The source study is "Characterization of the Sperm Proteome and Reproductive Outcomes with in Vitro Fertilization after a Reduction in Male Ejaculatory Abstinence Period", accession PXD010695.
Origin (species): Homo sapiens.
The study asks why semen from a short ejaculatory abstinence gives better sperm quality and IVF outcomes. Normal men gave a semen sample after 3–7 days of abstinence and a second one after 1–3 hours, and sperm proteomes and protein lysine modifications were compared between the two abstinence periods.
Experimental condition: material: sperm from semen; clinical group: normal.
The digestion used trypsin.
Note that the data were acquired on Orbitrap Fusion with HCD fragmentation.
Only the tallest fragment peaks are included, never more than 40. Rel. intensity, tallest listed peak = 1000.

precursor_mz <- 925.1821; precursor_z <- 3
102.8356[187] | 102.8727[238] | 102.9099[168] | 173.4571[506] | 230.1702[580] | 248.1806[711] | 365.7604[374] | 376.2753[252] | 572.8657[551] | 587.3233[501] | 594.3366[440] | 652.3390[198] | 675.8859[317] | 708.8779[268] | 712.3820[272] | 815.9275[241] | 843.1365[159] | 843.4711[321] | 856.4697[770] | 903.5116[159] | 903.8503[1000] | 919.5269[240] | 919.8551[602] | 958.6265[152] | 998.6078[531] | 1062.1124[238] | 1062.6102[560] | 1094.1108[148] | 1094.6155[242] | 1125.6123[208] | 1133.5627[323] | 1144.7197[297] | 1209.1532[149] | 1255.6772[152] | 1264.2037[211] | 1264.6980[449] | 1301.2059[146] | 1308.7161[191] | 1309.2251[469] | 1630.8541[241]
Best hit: (tmt)-EVEPPPK(tmt)DVFDPLM(ox)IESK(tmt) (60%); else another sequence or form (40%)
Precursor neutral mass: 2772.524 Da
Fragment ions:
102.8356[187] (?) | 102.8727[238] (?) | 102.9099[168] (?) | 173.4571[506] (?) | 230.1702[580] (whole tag) | 248.1806[711] (?) | 365.7604[374] (?) | 376.2753[252] (y_1+) | 572.8657[551] (?) | 587.3233[501] (b_3+) | 594.3366[440] (?) | 652.3390[198] (?) | 675.8859[317] (b_8++) | 708.8779[268] (?) | 712.3820[272] (y_10++) | 815.9275[241] (?) | 843.1365[159] (?) | 843.4711[321] (?) | 856.4697[770] (b_11++) | 903.5116[159] (?) | 903.8503[1000] (prec-CH4SO+++) | 919.5269[240] (?) | 919.8551[602] (?) | 958.6265[152] (?) | 998.6078[531] (y_7-CH4SO+) | 1062.1124[238] (y_15-CH4SO++) | 1062.6102[560] (y_7+) | 1094.1108[148] (y_15++) | 1094.6155[242] (y_15++ 13C) | 1125.6123[208] (?) | 1133.5627[323] (?) | 1144.7197[297] (?) | 1209.1532[149] (?) | 1255.6772[152] (?) | 1264.2037[211] (?) | 1264.6980[449] (?) | 1301.2059[146] (?) | 1308.7161[191] (?) | 1309.2251[469] (?) | 1630.8541[241] (?)